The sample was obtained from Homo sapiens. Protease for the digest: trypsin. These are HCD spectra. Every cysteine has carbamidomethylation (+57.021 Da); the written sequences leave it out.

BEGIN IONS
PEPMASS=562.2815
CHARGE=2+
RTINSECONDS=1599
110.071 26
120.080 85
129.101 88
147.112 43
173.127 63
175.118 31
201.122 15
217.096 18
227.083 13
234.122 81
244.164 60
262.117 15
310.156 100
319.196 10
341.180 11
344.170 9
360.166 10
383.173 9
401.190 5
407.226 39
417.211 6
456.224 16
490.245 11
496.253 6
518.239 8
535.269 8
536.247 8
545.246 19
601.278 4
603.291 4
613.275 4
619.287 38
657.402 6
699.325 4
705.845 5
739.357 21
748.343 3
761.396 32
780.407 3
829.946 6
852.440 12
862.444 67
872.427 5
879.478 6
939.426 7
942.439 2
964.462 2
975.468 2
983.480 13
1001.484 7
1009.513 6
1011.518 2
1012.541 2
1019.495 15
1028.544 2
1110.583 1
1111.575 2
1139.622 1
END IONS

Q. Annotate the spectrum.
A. 147.112 [y1 +K], 244.164 [y2 +P], 407.226 [y3 +Y], 761.396 [y4 +K(bio)], 862.444 [y5 +T], 1009.513 [y6 +F], 262.117 [b2 +NF], 129.101 [y1-H2O], 496.253 [y6-H2O^2+], 699.325 [b4-H2O], 234.122 [a2], 601.278 [internal TK(bio)Y-H2O], 603.291 [internal FTK(bio)], 619.287 [internal TK(bio)Y], 120.080 [immonium F]

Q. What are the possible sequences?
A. NFTK(bio)YPK (90%)

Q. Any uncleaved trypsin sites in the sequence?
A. Missed cleavages: none.